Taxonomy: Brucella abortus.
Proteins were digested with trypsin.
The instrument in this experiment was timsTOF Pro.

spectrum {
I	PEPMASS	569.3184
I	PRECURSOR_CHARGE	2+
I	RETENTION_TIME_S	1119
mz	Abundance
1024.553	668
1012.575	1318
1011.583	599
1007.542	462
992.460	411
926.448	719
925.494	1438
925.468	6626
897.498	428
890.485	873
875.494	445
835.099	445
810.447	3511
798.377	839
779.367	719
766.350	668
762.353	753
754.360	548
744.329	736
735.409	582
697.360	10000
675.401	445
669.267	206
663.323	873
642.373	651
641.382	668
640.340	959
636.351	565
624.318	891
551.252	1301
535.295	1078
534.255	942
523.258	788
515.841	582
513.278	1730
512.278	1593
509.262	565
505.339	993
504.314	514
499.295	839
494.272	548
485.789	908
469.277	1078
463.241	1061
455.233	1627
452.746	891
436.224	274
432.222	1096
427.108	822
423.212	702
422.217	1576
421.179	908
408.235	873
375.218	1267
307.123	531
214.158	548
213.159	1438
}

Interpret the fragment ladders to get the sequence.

Precursor m/z = 569.3184, charge = 2+, neutral mass = 1136.622 Da.

The y series goes from the C-terminus, and its starting value is water plus a proton (19.018):
y 375.218: +356.200 = an unresolved gap
y 512.278: +137.060 = H
y 640.340: +128.062 = Q
y 697.360: +57.020 = G
y 810.447: +113.087 = L/I
y 925.468: +115.021 = D
y 1024.553: +99.085 = V
Step from the last y ion to MH+: 113.08 = L/I

That gives LVDLGQH[356.200]; these steps do not settle the rest. I and L are not distinguished.

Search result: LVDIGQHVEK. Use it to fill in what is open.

The gap of 356.200 is VEK, calculated 356.206.
The peptide's calculated mass is 1136.619 Da.

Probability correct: 0.99
Labelled peaks:
- y(3), 375.218
- y(4), 512.278
- y(5), 640.340
- y(6), 697.360
- y(7), 810.447
- y(8), 925.468
- y(8)++, 463.241
- y(9), 1024.553
- b(2), 213.159
- y(4)-H2O, 494.272